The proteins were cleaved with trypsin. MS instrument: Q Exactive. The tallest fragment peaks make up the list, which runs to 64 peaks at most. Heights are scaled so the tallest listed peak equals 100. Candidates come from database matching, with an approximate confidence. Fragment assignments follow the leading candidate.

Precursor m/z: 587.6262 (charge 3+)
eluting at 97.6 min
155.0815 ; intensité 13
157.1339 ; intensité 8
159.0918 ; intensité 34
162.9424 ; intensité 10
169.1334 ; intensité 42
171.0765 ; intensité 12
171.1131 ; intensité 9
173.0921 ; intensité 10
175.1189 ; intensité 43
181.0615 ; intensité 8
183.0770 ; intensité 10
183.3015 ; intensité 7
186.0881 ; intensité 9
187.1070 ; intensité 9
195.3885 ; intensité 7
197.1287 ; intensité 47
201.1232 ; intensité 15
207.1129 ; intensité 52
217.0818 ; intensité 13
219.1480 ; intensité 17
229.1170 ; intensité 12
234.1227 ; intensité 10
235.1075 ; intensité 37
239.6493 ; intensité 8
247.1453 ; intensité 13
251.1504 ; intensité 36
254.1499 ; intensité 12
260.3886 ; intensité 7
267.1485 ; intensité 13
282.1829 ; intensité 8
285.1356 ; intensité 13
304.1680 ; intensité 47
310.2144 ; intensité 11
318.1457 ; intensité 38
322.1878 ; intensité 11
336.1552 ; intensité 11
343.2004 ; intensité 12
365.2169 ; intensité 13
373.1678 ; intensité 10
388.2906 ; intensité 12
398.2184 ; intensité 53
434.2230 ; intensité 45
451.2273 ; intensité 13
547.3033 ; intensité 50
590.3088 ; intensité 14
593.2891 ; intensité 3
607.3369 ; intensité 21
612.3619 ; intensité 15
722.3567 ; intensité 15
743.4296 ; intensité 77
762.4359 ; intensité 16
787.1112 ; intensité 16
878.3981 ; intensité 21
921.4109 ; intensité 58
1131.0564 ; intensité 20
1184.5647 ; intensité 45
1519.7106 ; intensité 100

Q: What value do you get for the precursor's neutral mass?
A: 1759.857 Da, obtained as 3 × (m/z − 1.00728).

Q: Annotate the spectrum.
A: 175.1189 y1, 322.1878 y2, 239.6493 y3²⁺, 607.3369 y4, 304.1680 y4²⁺, 722.3567 y5, 1184.5647 y9, 1519.7106 y12, 343.2004 b4, 590.3088 y4-NH3, 921.4109 y7-NH3, 318.1457 internal TSF-H2O, 336.1552 internal TSF

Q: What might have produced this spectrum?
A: AGLTSFFVTDDERFR
Confidence in the match: 99%
Could also be: none

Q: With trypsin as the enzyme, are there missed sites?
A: After R13; 1 in total.